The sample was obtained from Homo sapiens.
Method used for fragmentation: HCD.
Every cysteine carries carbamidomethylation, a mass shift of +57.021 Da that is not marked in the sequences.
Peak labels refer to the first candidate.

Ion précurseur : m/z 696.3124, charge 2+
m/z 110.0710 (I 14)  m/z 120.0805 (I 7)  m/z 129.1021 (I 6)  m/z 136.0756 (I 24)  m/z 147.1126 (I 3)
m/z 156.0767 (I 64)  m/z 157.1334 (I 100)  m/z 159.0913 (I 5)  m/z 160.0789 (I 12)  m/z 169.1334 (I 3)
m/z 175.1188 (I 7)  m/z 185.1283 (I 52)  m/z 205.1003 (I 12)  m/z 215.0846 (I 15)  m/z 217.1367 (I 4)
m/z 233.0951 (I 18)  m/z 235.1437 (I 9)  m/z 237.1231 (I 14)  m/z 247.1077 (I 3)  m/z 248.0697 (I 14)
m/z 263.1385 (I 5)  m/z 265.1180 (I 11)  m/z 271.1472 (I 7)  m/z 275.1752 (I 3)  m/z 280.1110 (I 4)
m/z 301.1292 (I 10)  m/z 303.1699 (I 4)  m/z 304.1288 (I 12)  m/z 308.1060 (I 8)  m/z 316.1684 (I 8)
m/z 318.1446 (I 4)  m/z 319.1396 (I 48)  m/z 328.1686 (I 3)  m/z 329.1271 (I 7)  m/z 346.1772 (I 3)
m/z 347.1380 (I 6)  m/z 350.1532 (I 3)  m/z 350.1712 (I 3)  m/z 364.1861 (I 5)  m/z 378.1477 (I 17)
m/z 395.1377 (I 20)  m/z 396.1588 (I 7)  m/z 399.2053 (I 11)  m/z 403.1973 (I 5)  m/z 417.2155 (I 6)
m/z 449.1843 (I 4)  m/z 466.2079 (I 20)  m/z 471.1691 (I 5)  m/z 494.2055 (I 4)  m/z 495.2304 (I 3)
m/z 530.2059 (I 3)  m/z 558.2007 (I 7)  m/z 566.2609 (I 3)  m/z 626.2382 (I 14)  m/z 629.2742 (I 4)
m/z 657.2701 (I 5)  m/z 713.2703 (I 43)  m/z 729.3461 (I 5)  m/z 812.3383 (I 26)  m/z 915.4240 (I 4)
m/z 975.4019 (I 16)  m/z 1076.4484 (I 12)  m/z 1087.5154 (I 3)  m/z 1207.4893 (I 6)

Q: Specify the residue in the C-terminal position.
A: H, that is, histidine.

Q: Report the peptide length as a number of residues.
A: 11 amino acid residues.

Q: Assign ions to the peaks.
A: {"156.0767": "y1 +H", "319.1396": "y2 +Y", "466.2079": "y3 +F", "626.2382": "y4 +C", "713.2703": "y5 +S", "812.3383": "y6 +V", "975.4019": "y7 +Y", "1076.4484": "y8 +T", "1207.4893": "y9 +M", "185.1283": "b2 +AI", "316.1684": "b3 +M", "417.2155": "b4 +T", "301.1292": "y2-H2O", "399.2053": "b4-H2O", "157.1334": "a2", "205.1003": "int. MT-CO", "215.0846": "int. MT-H2O", "233.0951": "int. MT", "235.1437": "int. YV-CO", "237.1231": "int. TY-CO", "247.1077": "int. TY-H2O", "248.0697": "int. SC", "263.1385": "int. YV", "265.1180": "int. TY", "280.1110": "int. CF-CO", "308.1060": "int. CF", "328.1686": "int. IMT-H2O", "329.1271": "int. VSC-H2O", "346.1772": "int. IMT", "347.1380": "int. VSC", "350.1712": "int. YVS", "364.1861": "int. TYV", "378.1477": "int. MTY-H2O", "395.1377": "int. SCF", "396.1588": "int. MTY", "471.1691": "int. CFY", "494.2055": "int. VSCF", "495.2304": "int. MTYV", "558.2007": "int. SCFY", "110.0710": "imm H", "120.0805": "imm F", "136.0756": "imm Y"}

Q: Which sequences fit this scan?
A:
- AIMTYVSCFYH | almost certain

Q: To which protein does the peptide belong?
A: Alpha-actinin-2 (ACTN2, P35609), residues 244 to 254 (other genes whose proteins hold it: 1).

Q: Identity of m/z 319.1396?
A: mz=319.1396; ion=y2; description=the last 2 residues (YH), charge 1+